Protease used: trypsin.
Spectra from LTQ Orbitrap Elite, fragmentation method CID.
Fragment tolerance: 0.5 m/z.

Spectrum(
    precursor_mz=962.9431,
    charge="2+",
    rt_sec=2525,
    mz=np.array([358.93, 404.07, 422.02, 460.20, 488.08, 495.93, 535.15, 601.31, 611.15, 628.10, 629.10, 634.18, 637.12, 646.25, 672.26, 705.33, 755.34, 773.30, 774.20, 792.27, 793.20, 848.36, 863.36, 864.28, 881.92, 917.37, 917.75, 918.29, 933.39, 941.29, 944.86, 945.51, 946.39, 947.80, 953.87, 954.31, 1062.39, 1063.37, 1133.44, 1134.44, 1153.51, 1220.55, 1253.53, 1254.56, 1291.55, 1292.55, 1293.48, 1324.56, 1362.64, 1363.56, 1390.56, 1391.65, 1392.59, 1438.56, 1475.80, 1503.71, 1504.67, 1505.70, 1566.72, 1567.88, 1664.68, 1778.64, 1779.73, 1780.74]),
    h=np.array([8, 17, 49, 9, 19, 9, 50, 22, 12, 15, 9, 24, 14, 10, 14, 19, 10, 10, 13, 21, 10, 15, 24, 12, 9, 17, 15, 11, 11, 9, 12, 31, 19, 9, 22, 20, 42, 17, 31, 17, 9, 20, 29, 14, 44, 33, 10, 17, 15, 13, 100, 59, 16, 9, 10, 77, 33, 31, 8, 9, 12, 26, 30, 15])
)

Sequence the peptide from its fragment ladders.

The precursor is at m/z 962.9431, its charge is 2+, and its neutral mass is 1923.872 Da.

y series read C-terminus first; origin at water plus a proton (19.018):
y ion 422.02: +403.00 = a gap of unknown composition
y ion 535.15: +113.13 = L/I
y ion 634.18: +99.03 = V
y ion 705.33: +71.15 = A
y ion 792.27: +86.94 = S
y ion 863.36: +71.09 = A
y ion 1253.53: +390.17 = a gap of unknown composition
y ion 1324.56: +71.03 = A
y ion 1566.72: +242.16 = a mass that would fit E + L/I, or K/Q + N
Subtract the last y ion from the whole peptide (MH+): 358.16 = a gap of unknown composition

b series, reading in from the N-terminus, initial value a proton (1.007):
b ion 358.93: +357.92 = a gap of unknown composition
b ion 488.08: +129.15 = E
b ion 601.31: +113.23 = L/I
b ion 672.26: +70.95 = A
b ion 773.30: +101.04 = T
b ion 933.39: +160.09 = C(+57.02)
b ion 1062.39: +129.00 = E
b ion 1133.44: +71.05 = A
b ion 1220.55: +87.11 = S
b ion 1291.55: +71.00 = A
b ion 1390.56: +99.01 = V
b ion 1503.71: +113.15 = L/I
b ion 1778.64: +274.93 = a mass that would fit C(+57.02) + D, or F + K/Q, or K/Q + M(+15.99)
From the last b ion to the whole peptide (MH+, less water): 128.23 = K/Q

Together the steps give [357.92 Da]ELATC[Carbamidomethyl]EASAVL[274.93 Da](K/Q), with each open stretch written as its mass. Leu and Ile weigh the same, so both are written L.

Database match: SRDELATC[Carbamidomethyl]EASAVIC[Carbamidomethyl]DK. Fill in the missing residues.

The gap of 357.92 is SRD, calculated 358.160.
The gap of 274.93 is C[Carbamidomethyl]D, calculated 275.058.
The peptide's calculated mass is 1923.867 Da.

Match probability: 0.99
Peak labels: y_3 at 422.02 | y_4 at 535.15 | y_5 at 634.18 | y_6 at 705.33 | y_7 at 792.27 | y_8 at 863.36 | y_11 at 1253.53 | y_12 at 1324.56 | y_14 at 1566.72 | b_3 at 358.93 | b_4 at 488.08 | b_5 at 601.31 | b_6 at 672.26 | b_7 at 773.30 | b_8 at 933.39 | b_9 at 1062.39 | b_10 at 1133.44 | b_11 at 1220.55 | b_12 at 1291.55 | b_12++ at 646.25 | b_13 at 1390.56 | b_14 at 1503.71 | b_16 at 1778.64 | y_3-H2O at 404.07 | y_15-NH3 at 1664.68 | b_7-H2O at 755.34 | a_4 at 460.20 | precursor-H2O++ at 953.87 | y_7 isotope at 793.20 | y_8 isotope at 864.28 | b_9 isotope at 1063.37 | b_10 isotope at 1134.44 | y_11 isotope at 1254.56 | b_12 isotope at 1292.55 | b_13 isotope at 1391.65 | b_14 isotope at 1504.67 | y_14 isotope at 1567.88 | b_16 isotope at 1779.73